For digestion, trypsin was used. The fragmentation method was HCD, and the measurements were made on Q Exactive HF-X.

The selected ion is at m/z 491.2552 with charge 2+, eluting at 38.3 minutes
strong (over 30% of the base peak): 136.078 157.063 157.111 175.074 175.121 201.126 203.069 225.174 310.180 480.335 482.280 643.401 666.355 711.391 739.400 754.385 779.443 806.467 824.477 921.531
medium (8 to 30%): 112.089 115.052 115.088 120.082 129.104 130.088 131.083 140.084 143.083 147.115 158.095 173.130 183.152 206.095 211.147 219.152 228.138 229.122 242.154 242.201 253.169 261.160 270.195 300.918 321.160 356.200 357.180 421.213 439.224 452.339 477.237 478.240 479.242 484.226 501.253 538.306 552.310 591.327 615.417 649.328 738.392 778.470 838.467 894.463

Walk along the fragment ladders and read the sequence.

Precursor m/z 491.2552, charge 2+, neutral mass 980.496 Da.

In the y series, reading runs from the C-terminus and begins at water plus a proton (19.018):
y1 147.115: +128.097 = K
y2 310.180: +163.065 = Y
y3 439.224: +129.044 = E
y4 552.310: +113.086 = L/I
y5 666.355: +114.045 = N
y6 779.443: +113.088 = L/I
y7 894.463: +115.020 = D
From the last y ion to the intact peptide (MH+): 87.04 = S

For the matched peptide, SDINLEYK, the calculated mass is 980.481 Da. Note that the steps do not separate L from I.

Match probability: 99%
Assignments:
m/z 147.115: y1 +K
m/z 310.180: y2 +Y
m/z 439.224: y3 +E
m/z 552.310: y4 +L
m/z 666.355: y5 +N
m/z 779.443: y6 +I
m/z 894.463: y7 +D
m/z 203.069: b2 +SD
m/z 129.104: y1-H2O
m/z 130.088: y1-NH3
m/z 421.213: y3-H2O
m/z 649.328: y5-NH3
m/z 175.074: a2
m/z 357.180: int NLE
m/z 136.078: imm. Y